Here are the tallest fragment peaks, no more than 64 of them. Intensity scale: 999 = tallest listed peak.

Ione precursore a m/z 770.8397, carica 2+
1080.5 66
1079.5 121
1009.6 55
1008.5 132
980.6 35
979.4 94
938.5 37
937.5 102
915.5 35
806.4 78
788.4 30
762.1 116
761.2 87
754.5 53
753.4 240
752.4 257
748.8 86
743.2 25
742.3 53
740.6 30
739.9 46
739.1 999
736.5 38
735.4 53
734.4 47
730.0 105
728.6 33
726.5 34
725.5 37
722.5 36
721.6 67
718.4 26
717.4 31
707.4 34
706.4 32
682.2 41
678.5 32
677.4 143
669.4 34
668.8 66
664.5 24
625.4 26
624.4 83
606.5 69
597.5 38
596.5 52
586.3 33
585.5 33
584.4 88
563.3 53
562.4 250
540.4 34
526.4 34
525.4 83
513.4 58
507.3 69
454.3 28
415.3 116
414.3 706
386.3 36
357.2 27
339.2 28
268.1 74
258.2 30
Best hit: GM(ox)GSIAAMEN(deam)GSKDR
Match confidence: fairly confident
Next best: GM(ox)GSLAAMEN(deam)GSKDR, doubtful
Calculated monoisotopic mass: 1539.6657 Da; Error: -0.6 ppm; Matched intensity: 26%; Observed mass: 1539.665 Da; Stretches of unproven order: G1-I5, G11-R15
Peak annotations (top candidate): {"562.4": "y5", "563.3": "y5 M+1", "586.3": "b7-H2O", "677.4": "y6", "678.5": "y6 M+1", "707.4": "a8", "717.4": "b8-H2O", "735.4": "b8", "762.1": "parent-H2O(2+)", "788.4": "y7-H2O", "806.4": "y7", "937.5": "y8", "938.5": "y8 M+1", "979.4": "b10", "980.6": "b10 M+1", "1008.5": "y9", "1009.6": "y9 M+1", "1079.5": "y10", "1080.5": "y10 M+1"}

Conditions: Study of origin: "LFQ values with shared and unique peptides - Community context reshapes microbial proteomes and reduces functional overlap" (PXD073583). Digestion was done with trypsin. Fragmented by CID. Fragment tolerance: 0.5 m/z.